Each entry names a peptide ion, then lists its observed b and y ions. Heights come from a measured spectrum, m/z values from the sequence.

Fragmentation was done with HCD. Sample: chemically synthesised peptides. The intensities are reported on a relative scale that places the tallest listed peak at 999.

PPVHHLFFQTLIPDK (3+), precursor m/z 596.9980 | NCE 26
147.113;133 "y1"
262.140;67 "y2"
284.653;233 "b5(2+)"
341.195;366 "b6(2+)"
359.193;999 "y3"
414.729;433 "b7(2+)"
431.240;133 "b4"
472.277;166 "y4"
488.264;300 "b8(2+)"
552.293;433 "b9(2+)"
568.299;300 "b5"
585.361;166 "y5"
602.817;466 "b10(2+)"
659.359;233 "b11(2+)"
681.383;166 "b6"
686.408;366 "y6"
715.901;133 "b12(2+)"
814.467;200 "y7"
828.452;133 "b7"
846.467;333 "y14(2+)"
961.535;300 "y8"
975.520;133 "b8"
1108.604;200 "y9"

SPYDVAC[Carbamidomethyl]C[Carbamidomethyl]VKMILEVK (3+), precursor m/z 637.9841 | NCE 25
147.113;100 "y1"
185.092;230 "b2"
246.181;270 "y2"
348.155;110 "b3"
463.182;140 "b4"
488.308;20 "y4"
560.317;20 "y9(2+)"
562.251;110 "b5"
633.288;20 "b6"
640.332;130 "y10(2+)"
656.280;20 "b11(2+)"
675.851;470 "y11(2+)"
725.385;410 "y12(2+)"
732.432;50 "y6"
782.898;809 "y13(2+)"
833.885;70 "b14(2+)"
864.430;999 "y14(2+)"
883.420;20 "b15(2+)"
912.956;30 "y15(2+)"

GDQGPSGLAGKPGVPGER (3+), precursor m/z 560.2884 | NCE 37
173.056;150 "b2"
175.119;80 "y1"
229.622;30 "y4(2+)"
301.114;70 "b3"
356.193;90 "y7(2+)"
358.136;40 "b4"
361.183;20 "y3"
420.240;20 "y8(2+)"
458.236;330 "y4"
484.270;50 "y10(2+)"
540.812;20 "y11(2+)"
557.304;20 "y5"
569.322;50 "y12(2+)"
612.838;70 "y13(2+)"
614.326;90 "y6"
661.365;90 "y14(2+)"
689.875;140 "y15(2+)"
711.378;999 "y7"
839.473;40 "y8"
896.495;210 "y9"
967.532;190 "y10"
1080.616;20 "y11"
1137.637;30 "y12"
1224.670;40 "y13"

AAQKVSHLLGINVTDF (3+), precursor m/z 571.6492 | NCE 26
143.081;20 "b2"
166.086;629 "y1"
271.140;30 "b3"
281.113;599 "y2"
361.701;10 "b7(2+)"
382.161;80 "y3"
399.235;10 "b4"
418.243;30 "b8(2+)"
474.785;30 "b9(2+)"
498.303;40 "b5"
503.296;100 "b10(2+)"
559.838;190 "b11(2+)"
585.336;20 "b6"
616.859;999 "b12(2+)"
666.393;549 "b13(2+)"
716.917;250 "b14(2+)"
722.394;30 "b7"
774.431;539 "b15(2+)"
835.478;40 "b8"
948.562;80 "b9"
1005.584;20 "b10"
1118.668;60 "b11"

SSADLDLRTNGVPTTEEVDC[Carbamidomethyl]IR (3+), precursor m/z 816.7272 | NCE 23
175.071;15 "b2"
175.119;15 "y1"
361.135;30 "b4"
448.234;30 "y3"
474.219;30 "b5"
563.261;60 "y4"
565.775;134 "b11(2+)"
610.285;999 "y10(2+)"
615.310;134 "b12(2+)"
662.329;60 "y5"
791.372;89 "y6"
858.432;30 "b8"
920.414;75 "y7"
930.468;30 "y16(2+)"
987.981;75 "y17(2+)"
1021.462;89 "y8"
1044.523;30 "y18(2+)"
1102.037;45 "y19(2+)"
1122.510;60 "y9"
1130.544;119 "b11"
1137.555;45 "y20(2+)"
1219.562;626 "y10"
1229.612;581 "b12"

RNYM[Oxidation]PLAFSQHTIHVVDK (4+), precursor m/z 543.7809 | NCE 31
147.113;110 "y1"
262.140;190 "y2"
271.151;80 "b2"
291.129;500 "b4(2+)"
339.655;50 "b5(2+)"
361.208;130 "y3"
396.197;30 "b6(2+)"
434.215;619 "b3"
437.567;20 "y11(3+)"
460.277;60 "y4"
474.767;50 "y8(2+)"
531.291;50 "y14(3+)"
538.796;10 "y9(2+)"
581.250;999 "b4"
597.336;100 "y5"
655.846;210 "y11(2+)"
691.365;569 "y12(2+)"
710.420;50 "y6"
747.907;60 "y13(2+)"
791.387;50 "b6"
796.433;150 "y14(2+)"
811.467;90 "y7"
862.424;40 "b7"
948.526;90 "y8"
1163.617;40 "y10"

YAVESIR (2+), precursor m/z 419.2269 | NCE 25
175.119;40 "y1"
235.108;569 "b2"
288.203;20 "y2"
302.177;90 "y5(2+)"
334.176;40 "b3"
375.235;190 "y3"
504.278;450 "y4"
603.346;999 "y5"
674.383;420 "y6"

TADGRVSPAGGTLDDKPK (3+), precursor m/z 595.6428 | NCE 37
147.113;140 "y1"
173.092;529 "b2"
244.166;999 "y2"
288.119;50 "b3"
300.659;20 "b6(2+)"
344.175;80 "b7(2+)"
358.203;90 "y6(2+)"
372.261;380 "y3"
392.701;100 "b8(2+)"
408.727;40 "y7(2+)"
428.220;90 "b9(2+)"
437.237;20 "y8(2+)"
456.730;80 "b10(2+)"
465.748;40 "y9(2+)"
485.241;60 "b11(2+)"
487.287;400 "y4"
501.242;130 "b5"
535.765;30 "b12(2+)"
549.793;70 "y11(2+)"
600.310;60 "b6"
602.314;609 "y5"
687.342;829 "b7"
715.398;370 "y6"
749.405;160 "y15(2+)"
784.395;30 "b8"
806.918;410 "y16(2+)"
816.446;120 "y7"
842.437;170 "y17(2+)"
855.432;260 "b9"
873.468;120 "y8"
912.453;280 "b10"
930.489;450 "y9"
969.475;230 "b11"
1001.526;180 "y10"
1070.522;90 "b12"
1098.579;50 "y11"
1413.661;20 "b15"

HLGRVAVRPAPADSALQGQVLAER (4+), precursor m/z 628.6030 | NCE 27
175.119;30 "y1"
304.162;30 "y2"
375.199;140 "y3"
447.590;30 "b13(3+)"
450.749;40 "y8(2+)"
476.600;100 "b14(3+)"
488.283;300 "y4"
500.279;110 "b15(3+)"
507.291;30 "y9(2+)"
537.974;50 "b16(3+)"
580.660;100 "b17(3+)"
587.351;200 "y5"
599.667;70 "b18(3+)"
642.354;50 "b19(3+)"
670.881;100 "b13(2+)"
675.376;60 "b20(3+)"
714.397;150 "b14(2+)"
715.410;130 "y6"
749.916;999 "b15(2+)"
772.431;450 "y7"
806.458;460 "b16(2+)"
870.487;110 "b17(2+)"
898.998;50 "b18(2+)"
900.490;200 "y8"
963.027;80 "b19(2+)"
1012.561;10 "b20(2+)"
1013.574;30 "y9"

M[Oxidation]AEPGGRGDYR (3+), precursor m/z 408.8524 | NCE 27
175.119;20 "y1"
219.080;110 "b2"
338.182;759 "y2"
348.122;80 "b3"
362.180;10 "y6(2+)"
390.691;80 "y7(2+)"
439.217;999 "y8(2+)"
503.739;190 "y9(2+)"
510.231;20 "y4"
539.257;220 "y10(2+)"

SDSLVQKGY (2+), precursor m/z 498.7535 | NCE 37
182.081;230 "y1"
203.066;899 "b2"
239.103;90 "y2"
290.098;500 "b3"
367.198;999 "y3"
403.182;60 "b4"
495.256;260 "y4"
594.325;320 "y5"
707.409;60 "y6"
794.441;60 "y7"
815.426;20 "b8"

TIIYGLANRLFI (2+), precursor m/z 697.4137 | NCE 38
132.102;20 "y1"
215.139;999 "b2"
279.170;60 "y2"
328.223;140 "b3"
548.355;30 "y4"
662.398;100 "y5"
733.436;260 "y6"
846.520;120 "y7"
903.541;659 "y8"
1002.573;60 "b9"
1066.604;659 "y9"
1115.657;10 "b10"
1179.688;330 "y10"